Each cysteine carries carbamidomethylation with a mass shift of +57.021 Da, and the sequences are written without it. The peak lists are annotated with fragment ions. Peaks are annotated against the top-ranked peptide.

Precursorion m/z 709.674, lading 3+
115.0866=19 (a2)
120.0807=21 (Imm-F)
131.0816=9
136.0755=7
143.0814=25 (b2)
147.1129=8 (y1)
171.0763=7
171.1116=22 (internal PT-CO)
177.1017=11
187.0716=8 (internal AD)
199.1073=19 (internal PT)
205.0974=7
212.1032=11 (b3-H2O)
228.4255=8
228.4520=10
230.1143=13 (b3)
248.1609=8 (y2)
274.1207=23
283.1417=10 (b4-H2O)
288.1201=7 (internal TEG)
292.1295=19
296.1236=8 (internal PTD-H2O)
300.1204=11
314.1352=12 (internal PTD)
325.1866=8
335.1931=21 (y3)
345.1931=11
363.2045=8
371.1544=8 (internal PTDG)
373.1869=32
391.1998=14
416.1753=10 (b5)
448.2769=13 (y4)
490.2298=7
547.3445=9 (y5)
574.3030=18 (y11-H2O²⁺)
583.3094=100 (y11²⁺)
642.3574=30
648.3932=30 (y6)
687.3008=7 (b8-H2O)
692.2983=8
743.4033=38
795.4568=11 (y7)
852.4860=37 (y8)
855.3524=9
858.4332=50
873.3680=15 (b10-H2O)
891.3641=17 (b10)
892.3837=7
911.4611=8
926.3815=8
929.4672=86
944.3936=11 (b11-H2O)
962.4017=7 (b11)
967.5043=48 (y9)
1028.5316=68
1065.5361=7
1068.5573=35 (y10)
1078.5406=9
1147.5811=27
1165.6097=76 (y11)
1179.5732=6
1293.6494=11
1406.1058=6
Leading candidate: AASADSTTEGAPTDGFTVLSTK (0.99)
PTMs: none; Molecular formula: C89H143N23O37; Bond coverage: 15 of 21; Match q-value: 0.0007; Taxon: Rattus norvegicus; Neutral mass: 2126.000 Da; Order not fixed by the main ion series: A4-D5, S6-G10
Likely co-fragmented peptide: GFSVVADTPELQR (2+, m/z 709.87): b2 205.0974, b3 292.1295, b4 391.1998, y5 642.3574, y6 743.4033, y7 858.4332, y8 929.4672, y9 1028.5316

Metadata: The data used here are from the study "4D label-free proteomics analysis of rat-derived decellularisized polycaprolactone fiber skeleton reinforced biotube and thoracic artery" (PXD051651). The sample under study is from Rattus norvegicus. Sample details: material: decellularized polycaprolactone fiber reinforced biotube. Enzyme: trypsin. Instrument: Orbitrap Fusion; fragmentation: HCD.